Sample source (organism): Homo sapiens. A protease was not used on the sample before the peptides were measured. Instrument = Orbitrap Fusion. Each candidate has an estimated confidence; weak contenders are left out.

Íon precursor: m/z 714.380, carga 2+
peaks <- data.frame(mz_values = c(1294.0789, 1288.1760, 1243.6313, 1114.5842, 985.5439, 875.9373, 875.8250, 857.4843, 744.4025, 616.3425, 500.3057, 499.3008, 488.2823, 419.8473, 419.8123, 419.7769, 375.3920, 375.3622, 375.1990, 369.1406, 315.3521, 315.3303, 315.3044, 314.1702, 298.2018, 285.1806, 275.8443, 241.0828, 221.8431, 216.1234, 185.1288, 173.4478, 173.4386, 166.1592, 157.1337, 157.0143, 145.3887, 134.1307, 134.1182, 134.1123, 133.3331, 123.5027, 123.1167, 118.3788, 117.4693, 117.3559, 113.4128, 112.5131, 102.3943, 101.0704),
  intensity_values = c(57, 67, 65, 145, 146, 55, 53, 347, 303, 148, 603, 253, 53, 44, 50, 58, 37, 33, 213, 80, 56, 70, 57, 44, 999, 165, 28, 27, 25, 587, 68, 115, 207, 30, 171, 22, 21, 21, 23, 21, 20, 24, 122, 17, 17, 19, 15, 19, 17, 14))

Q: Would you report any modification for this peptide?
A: No, nothing to report.

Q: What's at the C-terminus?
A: E, glutamate.

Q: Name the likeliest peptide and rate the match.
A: ALEEQLQQIRAE [very strong]

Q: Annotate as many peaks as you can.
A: y7 857.4843; y6 744.4025; y3 375.1990; a2 157.1337; y5 616.3425; y8 985.5439; y9 1114.5842; b2 185.1288; y10 1243.6313; y4 488.2823; b3 314.1702; Q immonium 101.0704